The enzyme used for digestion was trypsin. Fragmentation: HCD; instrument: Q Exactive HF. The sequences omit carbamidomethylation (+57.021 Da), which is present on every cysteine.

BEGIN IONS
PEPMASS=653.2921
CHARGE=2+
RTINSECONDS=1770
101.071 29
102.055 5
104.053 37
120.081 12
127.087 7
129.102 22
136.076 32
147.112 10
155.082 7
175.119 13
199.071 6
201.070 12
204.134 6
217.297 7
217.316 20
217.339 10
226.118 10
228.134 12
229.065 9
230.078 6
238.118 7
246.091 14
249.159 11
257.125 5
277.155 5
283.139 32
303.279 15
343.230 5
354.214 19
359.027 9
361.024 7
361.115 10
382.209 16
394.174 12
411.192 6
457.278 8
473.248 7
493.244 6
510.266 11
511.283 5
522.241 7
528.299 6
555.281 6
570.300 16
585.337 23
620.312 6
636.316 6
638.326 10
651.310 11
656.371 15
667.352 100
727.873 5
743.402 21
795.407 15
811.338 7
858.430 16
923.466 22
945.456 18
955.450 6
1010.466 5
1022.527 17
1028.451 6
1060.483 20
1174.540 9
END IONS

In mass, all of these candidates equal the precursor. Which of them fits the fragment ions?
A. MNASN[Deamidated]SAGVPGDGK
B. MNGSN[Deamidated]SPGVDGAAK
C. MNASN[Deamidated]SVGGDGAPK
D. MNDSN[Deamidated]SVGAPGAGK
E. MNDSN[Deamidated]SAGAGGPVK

E
The matched b and y ions number 5 for A, 4 for B, 4 for C, 10 for D and 12 for E.

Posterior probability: 99%
Fragment assignments:
m/z 104.053: imm M
m/z 129.102: y(1)-18
m/z 147.112: y(1)
m/z 229.065: b(2)-17
m/z 246.091: b(2)
m/z 257.125: internal AGAG
m/z 283.139: internal AGGP
m/z 343.230: y(3)
m/z 361.115: b(3)
m/z 457.278: y(5)
m/z 511.283: y(6)-17
m/z 522.241: y(12)-17^2
m/z 585.337: y(7)
m/z 656.371: y(8)
m/z 743.402: y(9)
m/z 858.430: y(10)
m/z 945.456: y(11)
m/z 1060.483: y(12)
m/z 1174.540: y(13)